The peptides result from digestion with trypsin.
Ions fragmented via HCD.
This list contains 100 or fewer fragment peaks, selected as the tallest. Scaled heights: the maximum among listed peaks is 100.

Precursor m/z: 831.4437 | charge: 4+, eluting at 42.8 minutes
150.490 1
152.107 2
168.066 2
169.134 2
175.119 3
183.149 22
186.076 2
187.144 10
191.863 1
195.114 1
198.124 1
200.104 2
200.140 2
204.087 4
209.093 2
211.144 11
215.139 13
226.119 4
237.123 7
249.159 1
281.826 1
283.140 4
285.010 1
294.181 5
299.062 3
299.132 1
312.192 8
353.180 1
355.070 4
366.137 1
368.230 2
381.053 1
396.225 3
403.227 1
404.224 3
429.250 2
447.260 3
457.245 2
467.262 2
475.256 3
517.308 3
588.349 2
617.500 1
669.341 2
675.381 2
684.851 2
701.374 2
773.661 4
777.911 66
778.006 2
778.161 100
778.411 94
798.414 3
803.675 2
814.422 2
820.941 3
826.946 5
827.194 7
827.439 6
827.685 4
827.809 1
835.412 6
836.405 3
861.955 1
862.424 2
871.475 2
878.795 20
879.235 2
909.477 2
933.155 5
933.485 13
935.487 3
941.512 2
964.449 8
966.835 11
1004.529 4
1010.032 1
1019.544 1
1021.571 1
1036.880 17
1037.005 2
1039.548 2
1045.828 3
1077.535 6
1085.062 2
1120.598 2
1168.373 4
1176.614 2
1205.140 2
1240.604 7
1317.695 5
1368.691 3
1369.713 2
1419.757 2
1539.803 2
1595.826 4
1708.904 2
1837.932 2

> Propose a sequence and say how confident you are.
- LTPITYPQGLAMAKEIGAVKYLEC[Carbamidomethyl]SALTQR (confidence 0.99)

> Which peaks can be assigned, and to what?
175.119 = y1+; 404.224 = y3+; 517.308 = y4+; 588.349 = y5+; 675.381 = y6+; 835.412 = y7+; 964.449 = y8+; 1077.535 = y9+; 1240.604 = y10+; 1368.691 = y11+; 684.851 = y11++; 1595.826 = y14+; 798.414 = y14++; 1708.904 = y15+; 1837.932 = y16+; 1176.614 = y21++; 1205.140 = y22++; 1317.695 = y24++; 878.795 = y24+++; 933.155 = y25+++; 966.835 = y26+++; 1004.529 = y27+++; 1036.880 = y28+++; 777.911 = y28++++; 215.139 = b2+; 312.192 = b3+; 1010.032 = y18-H2O++; 294.181 = b3-H2O+; 187.144 = a2+; 826.946 = p-H2O++++; 827.194 = p-NH3++++; 283.140 = PQG internal; 396.225 = PQGL internal; 467.262 = PQGLA internal; 475.256 = PITY internal; 778.161 = y28++++ 13C; 778.411 = y28++++ 13C2; 827.439 = p-NH3++++ 13C; 827.685 = p-NH3++++ 13C2; 933.485 = y25+++ 13C